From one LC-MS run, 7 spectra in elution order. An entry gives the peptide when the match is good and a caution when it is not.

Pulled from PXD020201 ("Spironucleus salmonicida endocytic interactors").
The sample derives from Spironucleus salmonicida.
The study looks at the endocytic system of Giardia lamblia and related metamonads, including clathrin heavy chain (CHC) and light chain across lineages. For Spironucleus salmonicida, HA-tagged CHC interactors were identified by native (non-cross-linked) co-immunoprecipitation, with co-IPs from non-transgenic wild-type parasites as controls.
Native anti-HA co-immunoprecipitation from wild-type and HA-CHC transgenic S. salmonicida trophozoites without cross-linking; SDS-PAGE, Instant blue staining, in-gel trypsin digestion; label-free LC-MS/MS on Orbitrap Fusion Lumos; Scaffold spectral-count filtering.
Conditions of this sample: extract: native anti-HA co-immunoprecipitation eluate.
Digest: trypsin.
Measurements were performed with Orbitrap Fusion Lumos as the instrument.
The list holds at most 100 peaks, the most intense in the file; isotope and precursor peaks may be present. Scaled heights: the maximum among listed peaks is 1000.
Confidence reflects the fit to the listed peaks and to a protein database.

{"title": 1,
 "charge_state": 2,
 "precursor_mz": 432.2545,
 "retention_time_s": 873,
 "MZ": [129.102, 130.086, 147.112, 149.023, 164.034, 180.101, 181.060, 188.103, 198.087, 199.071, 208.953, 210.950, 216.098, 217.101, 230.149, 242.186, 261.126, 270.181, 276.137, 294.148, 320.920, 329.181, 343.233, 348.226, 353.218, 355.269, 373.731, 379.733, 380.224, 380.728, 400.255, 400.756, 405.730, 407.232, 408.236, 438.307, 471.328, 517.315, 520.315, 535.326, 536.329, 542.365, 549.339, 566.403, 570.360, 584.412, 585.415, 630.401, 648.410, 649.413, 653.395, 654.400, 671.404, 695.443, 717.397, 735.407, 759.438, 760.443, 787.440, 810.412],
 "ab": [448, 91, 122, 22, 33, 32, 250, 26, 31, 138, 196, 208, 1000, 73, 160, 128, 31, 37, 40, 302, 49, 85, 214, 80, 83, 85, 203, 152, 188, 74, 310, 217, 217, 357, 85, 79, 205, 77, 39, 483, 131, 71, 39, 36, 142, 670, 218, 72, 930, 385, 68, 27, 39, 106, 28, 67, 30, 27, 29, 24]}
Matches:
1) SQIKIM[Oxidation]K: 85%
Cleavages seen: 5 of 6
Peaks accounted for: 147.112 [y1], 294.148 [y2], 407.232 [y3], 535.326 [y4], 648.410 [y5], 216.098 [b2], 329.181 [b3], 570.360 [b5], 717.397 [b6], 129.102 [y1-H2O], 130.086 [y1-NH3], 230.149 [y2-CH4SO], 276.137 [y2-H2O], 343.233 [y3-CH4SO], 471.328 [y4-CH4SO], 517.315 [y4-H2O], 584.412 [y5-CH4SO], 759.438 [y6-NH3], 380.224 [y6-NH3++], 198.087 [b2-H2O], 199.071 [b2-NH3], 653.395 [b6-CH4SO], 188.103 [a2], 542.365 [a5], 400.255 [precursor-CH4SO++], 242.186 [int IK], 261.126 [int IM[Oxidation]], 355.269 [int IKI], 217.101 [b2 iso1], 380.728 [y6-NH3++ iso1], 400.756 [precursor-CH4SO++ iso1], 408.236 [y3 iso1], 536.329 [y4 iso1], 585.415 [y5-CH4SO iso1], 649.413 [y5 iso1], 654.400 [b6-CH4SO iso1], 760.443 [y6-NH3 iso1]

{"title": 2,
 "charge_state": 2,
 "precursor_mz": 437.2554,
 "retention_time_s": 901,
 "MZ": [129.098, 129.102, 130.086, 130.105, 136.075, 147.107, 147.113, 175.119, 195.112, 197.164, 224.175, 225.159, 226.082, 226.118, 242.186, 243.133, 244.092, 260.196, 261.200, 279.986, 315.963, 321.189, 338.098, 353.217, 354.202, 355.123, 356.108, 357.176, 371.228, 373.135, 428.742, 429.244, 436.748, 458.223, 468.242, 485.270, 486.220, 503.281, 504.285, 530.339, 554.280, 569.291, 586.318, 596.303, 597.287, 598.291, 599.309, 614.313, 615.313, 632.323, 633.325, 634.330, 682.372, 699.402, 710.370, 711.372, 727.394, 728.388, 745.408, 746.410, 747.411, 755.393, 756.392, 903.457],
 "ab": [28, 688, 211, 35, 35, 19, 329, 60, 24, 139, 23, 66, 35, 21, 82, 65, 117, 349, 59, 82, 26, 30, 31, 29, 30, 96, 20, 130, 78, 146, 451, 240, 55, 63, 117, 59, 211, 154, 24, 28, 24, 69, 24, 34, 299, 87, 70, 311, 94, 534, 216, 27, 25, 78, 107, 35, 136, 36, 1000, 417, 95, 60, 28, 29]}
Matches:
1) KLENELK: 95%
Cleavages seen: 6 of 6
Peaks accounted for: 147.113 [y1], 260.196 [y2], 503.281 [y4], 632.323 [y5], 745.408 [y6], 242.186 [b2], 371.228 [b3], 485.270 [b4], 614.313 [b5], 727.394 [b6], 129.102 [y1-H2O], 130.086 [y1-NH3], 224.175 [b2-H2O], 225.159 [b2-NH3], 353.217 [b3-H2O], 354.202 [b3-NH3], 468.242 [b4-NH3], 596.303 [b5-H2O], 597.287 [b5-NH3], 710.370 [b6-NH3], 586.318 [a5], 699.402 [a6], 428.742 [precursor-NH3++], 226.082 [int EN-H2O], 243.133 [int LE], 244.092 [int EN], 355.123 [int ENE-H2O], 357.176 [int LEN], 373.135 [int ENE], 486.220 [int LENE], 130.105 [y1-H2O iso1], 261.200 [y2 iso1], 429.244 [precursor-NH3++ iso1], 504.285 [y4 iso1], 598.291 [b5-NH3 iso1], 615.313 [b5 iso1], 633.325 [y5 iso1], 634.330 [y5 iso2], 711.372 [b6-NH3 iso1], 746.410 [y6 iso1], 747.411 [y6 iso2]

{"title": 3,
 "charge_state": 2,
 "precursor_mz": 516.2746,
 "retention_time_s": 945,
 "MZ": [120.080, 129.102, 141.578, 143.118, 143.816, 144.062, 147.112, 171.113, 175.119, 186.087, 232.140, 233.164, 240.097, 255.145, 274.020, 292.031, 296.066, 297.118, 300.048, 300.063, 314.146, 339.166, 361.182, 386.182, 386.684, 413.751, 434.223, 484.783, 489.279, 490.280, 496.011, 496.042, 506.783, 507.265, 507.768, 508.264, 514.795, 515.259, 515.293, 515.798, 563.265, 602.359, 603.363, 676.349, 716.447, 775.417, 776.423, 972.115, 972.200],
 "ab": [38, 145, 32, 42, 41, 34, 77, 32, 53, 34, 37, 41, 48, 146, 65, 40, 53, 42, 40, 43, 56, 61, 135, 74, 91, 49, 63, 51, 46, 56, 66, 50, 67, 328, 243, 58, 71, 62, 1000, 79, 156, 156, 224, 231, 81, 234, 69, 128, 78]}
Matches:
1) QQVLESAEK: 85%
Cleavages seen: 5 of 8
Peaks accounted for: 147.112 [y1], 434.223 [y4], 563.265 [y5], 676.349 [y6], 775.417 [y7], 129.102 [y1-H2O], 240.097 [b2-NH3], 339.166 [b3-NH3], 507.265 [precursor-H2O++], 507.768 [precursor-H2O++ iso1], 776.423 [y7 iso1]
Likely co-fragmented peptide: ANQLLKEGR, charge 2, m/z 514.80; its peaks: 175.119 [y1], 186.087 [b2], 232.140 [y2], 314.146 [b3], 361.182 [y3], 489.279 [y4], 602.359 [y5]

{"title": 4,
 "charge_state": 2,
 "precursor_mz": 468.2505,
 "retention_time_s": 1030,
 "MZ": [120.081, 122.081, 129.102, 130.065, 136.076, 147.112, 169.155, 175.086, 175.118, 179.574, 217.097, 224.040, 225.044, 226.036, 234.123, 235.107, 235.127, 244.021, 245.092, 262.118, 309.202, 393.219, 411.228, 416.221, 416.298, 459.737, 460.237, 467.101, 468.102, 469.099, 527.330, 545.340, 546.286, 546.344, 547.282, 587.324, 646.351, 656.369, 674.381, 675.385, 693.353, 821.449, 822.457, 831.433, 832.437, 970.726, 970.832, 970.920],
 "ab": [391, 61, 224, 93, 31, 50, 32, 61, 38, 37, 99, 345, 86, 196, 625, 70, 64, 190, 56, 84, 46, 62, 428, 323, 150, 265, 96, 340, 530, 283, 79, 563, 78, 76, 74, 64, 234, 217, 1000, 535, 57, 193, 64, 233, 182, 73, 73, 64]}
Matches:
1) NFEERLK: 90%
Cleavages seen: 5 of 6
Peaks accounted for: 147.112 [y1], 416.298 [y3], 545.340 [y4], 674.381 [y5], 821.449 [y6], 411.228 [y6++], 262.118 [b2], 129.102 [y1-H2O], 527.330 [y4-H2O], 656.369 [y5-H2O], 245.092 [b2-NH3], 234.123 [a2], 459.737 [precursor-NH3++], 120.081 [immonium F], 235.127 [a2 iso1], 460.237 [precursor-NH3++ iso1], 546.344 [y4 iso1], 675.385 [y5 iso1], 822.457 [y6 iso1]

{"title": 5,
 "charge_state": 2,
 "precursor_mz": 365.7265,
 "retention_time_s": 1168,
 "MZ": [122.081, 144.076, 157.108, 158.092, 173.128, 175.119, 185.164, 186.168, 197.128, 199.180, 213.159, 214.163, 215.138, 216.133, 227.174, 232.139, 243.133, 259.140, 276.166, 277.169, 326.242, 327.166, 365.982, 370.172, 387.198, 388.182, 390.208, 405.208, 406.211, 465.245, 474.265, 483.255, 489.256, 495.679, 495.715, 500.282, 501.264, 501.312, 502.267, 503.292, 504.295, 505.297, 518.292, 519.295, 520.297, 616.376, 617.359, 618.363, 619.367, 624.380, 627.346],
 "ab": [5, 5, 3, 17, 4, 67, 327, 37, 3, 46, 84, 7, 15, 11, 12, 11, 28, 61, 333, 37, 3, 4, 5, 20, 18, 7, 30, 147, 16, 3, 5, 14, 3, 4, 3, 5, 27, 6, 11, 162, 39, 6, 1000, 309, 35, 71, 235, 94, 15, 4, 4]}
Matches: no peptide assigned

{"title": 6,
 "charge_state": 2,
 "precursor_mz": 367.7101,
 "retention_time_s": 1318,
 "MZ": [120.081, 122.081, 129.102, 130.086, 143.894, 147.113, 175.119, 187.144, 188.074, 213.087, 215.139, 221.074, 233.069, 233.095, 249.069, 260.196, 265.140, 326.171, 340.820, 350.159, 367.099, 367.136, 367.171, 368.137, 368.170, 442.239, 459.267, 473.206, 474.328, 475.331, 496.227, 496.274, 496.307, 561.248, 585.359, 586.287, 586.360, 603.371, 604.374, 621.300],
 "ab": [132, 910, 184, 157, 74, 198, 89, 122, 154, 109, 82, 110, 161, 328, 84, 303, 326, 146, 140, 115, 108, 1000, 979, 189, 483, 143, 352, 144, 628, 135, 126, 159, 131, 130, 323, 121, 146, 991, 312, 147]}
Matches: unknown

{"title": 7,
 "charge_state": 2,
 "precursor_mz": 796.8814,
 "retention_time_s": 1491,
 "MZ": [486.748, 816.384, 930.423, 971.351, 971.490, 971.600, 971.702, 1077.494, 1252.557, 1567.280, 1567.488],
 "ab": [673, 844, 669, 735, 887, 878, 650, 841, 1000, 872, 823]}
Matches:
1) IDLSSFNGESEPAAR: 60%
Peaks accounted for: 816.384 [y8], 930.423 [y9], 1077.494 [y10]